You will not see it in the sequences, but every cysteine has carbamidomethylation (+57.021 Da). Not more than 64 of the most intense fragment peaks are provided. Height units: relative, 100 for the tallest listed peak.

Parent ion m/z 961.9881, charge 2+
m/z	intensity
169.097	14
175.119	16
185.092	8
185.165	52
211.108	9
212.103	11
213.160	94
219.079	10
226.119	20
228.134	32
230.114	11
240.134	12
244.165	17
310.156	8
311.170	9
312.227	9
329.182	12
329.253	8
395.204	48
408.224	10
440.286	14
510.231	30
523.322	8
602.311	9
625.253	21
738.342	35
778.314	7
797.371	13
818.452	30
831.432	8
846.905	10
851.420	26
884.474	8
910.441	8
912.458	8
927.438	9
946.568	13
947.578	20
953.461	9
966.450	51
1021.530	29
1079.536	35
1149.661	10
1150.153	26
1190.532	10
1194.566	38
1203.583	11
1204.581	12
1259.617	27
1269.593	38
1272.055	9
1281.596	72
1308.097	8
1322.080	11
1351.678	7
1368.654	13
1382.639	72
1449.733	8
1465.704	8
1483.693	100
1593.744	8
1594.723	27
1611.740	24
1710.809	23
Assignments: 175.119 (y1 +R); 395.204 (y3 +GY); 510.231 (y4 +D); 625.253 (y5 +D); 738.342 (y6 +L); 851.420 (y7 +I); 966.450 (y8 +D); 1079.536 (y9 +I); 1194.566 (y10 +D); 1281.596 (y11 +S); 1382.639 (y12 +T); 1483.693 (y13 +T); 1611.740 (y14 +Q); 1710.809 (y15 +V); 213.160 (b2 +IV); 312.227 (b3 +V); 440.286 (b4 +Q); 1593.744 (y14-H2O); 1594.723 (y14-NH3); 797.371 (y14-H2O++); 846.905 (y15-H2O++); 523.322 (b5-H2O); 185.165 (a2); 212.103 (internal QT-H2O); 228.134 (internal VQ); 230.114 (internal QT); 311.170 (internal VQT-H2O); 329.182 (internal VQT)
Interpretation: IVVQTTSDIDILDDGYR
Estimated probability: 0.99
Chemical formula: C83H135N21O31
Calculated mass: 1921.9633 Da
Precursor error: -0.9 ppm
Share of listed intensity explained: 66%
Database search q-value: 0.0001

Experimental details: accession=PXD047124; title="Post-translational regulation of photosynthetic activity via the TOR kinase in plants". This one is from Nicotiana benthamiana. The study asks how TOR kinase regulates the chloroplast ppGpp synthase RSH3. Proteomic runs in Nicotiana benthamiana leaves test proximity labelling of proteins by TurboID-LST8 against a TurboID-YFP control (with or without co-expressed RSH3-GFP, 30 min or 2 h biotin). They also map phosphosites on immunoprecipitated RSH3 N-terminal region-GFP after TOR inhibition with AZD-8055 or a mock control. Sample conditions: material: leaf; treatment: biotin labelling; extract: streptavidin enrichment of biotinylated proteins. The digesting enzyme was trypsin. Acquisition details: instrument Q Exactive, fragmentation HCD.